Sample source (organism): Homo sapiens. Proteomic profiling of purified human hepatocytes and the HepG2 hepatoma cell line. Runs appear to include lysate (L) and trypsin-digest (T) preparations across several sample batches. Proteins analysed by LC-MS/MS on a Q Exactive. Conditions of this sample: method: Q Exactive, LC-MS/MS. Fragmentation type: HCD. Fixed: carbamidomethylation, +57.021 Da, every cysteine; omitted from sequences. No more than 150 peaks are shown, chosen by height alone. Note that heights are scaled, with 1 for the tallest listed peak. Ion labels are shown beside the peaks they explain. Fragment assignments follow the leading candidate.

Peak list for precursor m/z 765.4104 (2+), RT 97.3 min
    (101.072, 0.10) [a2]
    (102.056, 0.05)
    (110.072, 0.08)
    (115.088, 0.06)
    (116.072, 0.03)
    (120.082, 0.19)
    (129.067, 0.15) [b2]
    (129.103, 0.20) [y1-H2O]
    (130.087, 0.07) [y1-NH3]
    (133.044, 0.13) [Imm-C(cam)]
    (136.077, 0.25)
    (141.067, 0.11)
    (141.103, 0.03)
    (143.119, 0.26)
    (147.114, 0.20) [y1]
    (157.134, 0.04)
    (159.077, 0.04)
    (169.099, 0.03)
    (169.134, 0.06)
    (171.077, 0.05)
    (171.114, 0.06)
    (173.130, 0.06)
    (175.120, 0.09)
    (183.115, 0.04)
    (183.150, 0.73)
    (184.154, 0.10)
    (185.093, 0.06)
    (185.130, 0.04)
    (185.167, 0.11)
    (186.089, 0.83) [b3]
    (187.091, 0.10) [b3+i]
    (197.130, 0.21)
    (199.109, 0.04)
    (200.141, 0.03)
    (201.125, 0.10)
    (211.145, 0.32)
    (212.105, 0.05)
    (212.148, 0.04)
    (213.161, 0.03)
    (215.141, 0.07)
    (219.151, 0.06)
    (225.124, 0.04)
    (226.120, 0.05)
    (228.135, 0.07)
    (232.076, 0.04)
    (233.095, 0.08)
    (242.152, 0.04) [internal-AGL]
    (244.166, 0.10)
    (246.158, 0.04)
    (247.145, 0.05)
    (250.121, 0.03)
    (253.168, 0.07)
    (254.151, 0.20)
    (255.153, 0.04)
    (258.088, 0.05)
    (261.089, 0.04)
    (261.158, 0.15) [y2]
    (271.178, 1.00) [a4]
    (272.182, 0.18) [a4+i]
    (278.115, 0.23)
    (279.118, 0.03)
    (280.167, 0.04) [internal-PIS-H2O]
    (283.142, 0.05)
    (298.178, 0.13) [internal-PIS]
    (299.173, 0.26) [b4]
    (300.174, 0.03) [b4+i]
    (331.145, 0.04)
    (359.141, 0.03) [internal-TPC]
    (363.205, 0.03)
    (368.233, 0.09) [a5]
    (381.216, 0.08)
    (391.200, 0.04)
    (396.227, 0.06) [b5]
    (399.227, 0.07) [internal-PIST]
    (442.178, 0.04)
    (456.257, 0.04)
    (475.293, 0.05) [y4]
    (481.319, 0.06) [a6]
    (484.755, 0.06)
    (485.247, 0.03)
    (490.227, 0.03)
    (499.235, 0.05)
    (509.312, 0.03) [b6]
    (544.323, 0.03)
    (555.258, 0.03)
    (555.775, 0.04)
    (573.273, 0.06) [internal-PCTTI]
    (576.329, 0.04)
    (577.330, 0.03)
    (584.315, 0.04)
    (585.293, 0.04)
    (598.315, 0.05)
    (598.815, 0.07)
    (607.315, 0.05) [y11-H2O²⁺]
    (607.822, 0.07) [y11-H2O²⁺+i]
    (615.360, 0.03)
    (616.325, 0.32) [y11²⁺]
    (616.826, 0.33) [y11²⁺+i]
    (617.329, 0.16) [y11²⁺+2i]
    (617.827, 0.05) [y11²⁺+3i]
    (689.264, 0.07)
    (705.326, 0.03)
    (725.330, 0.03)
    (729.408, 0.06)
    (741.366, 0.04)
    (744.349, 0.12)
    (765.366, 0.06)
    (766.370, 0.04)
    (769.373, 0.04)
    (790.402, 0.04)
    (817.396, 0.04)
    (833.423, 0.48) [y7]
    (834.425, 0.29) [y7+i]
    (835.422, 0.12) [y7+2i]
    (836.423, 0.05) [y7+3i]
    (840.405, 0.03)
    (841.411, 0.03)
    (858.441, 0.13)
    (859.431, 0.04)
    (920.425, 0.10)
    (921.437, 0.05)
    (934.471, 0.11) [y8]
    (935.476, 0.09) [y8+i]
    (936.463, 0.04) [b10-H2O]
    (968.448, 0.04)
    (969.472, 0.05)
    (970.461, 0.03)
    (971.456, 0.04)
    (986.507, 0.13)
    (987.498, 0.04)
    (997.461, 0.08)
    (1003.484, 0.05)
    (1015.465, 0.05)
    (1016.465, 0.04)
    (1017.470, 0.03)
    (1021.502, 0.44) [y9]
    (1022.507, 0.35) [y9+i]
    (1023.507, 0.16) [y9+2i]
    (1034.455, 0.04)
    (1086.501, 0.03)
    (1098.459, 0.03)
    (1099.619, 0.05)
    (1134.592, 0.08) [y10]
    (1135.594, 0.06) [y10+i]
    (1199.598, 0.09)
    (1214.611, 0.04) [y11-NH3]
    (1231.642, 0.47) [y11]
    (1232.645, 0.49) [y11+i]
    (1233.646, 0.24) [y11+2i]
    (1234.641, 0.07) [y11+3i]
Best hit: GAGLPISTPCTTINK
ID confidence: confident
Could also be: n/a
Elemental formula: C65H112N18O22S | Mass error: +9.4 ppm | Matched intensity: 54% | Bond coverage: 10 of 14 | Organism: Homo sapiens | Neutral mass: 1528.806 Da | Residues the ladder does not order: G1-A2, P9-T11, T12-I13